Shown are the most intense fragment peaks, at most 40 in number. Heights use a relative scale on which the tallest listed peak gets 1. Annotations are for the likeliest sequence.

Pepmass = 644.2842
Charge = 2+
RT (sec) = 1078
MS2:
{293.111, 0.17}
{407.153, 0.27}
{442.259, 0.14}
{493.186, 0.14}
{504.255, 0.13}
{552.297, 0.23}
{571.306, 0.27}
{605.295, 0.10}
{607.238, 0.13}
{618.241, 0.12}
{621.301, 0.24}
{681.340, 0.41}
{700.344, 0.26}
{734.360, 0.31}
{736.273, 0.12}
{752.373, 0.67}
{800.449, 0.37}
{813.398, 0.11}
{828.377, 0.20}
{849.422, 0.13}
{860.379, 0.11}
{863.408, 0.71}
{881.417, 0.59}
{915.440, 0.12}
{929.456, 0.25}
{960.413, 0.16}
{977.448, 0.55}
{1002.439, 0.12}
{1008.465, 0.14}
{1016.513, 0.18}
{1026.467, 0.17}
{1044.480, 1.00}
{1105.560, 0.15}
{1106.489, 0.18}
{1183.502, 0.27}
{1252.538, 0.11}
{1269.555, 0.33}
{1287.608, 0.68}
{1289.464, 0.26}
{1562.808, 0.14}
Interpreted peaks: 552.297 is y(4), 681.340 is y(5) +E, 752.373 is y(6) +A, 881.417 is y(7) +E, 1044.480 is y(8) +Y, 407.153 is b(3) +NEY, 736.273 is b(6) +EAE, 977.448 is b(8) +KI, 1106.489 is b(9) +E, 293.111 is y(2)-H2O, 734.360 is y(6)-H2O, 863.408 is y(7)-H2O, 1026.467 is y(8)-H2O, 442.259 is internal AEKI, 493.186 is internal EYEA
Sequence: NEYEAEKIEY
Confidence in the match: very high, 99%
Elemental formula: C57H82N12O22; Precursor mass error: -9.9 ppm; Intensity explained: 53%; Backbone bonds with an ion: 7 of 9; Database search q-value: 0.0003; Neutral mass: 1286.554 Da

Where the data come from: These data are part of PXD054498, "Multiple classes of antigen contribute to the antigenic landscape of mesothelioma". Sample species: Homo sapiens. Sample details: material: pleural effusion cells; clinical group: epithelioid malignant pleural mesothelioma; extract: HLA class I peptides (W6/32 immunoprecipitation). Peptides analyzed as is, no protease digest. Recorded on Bruker Daltonics timsTOF series.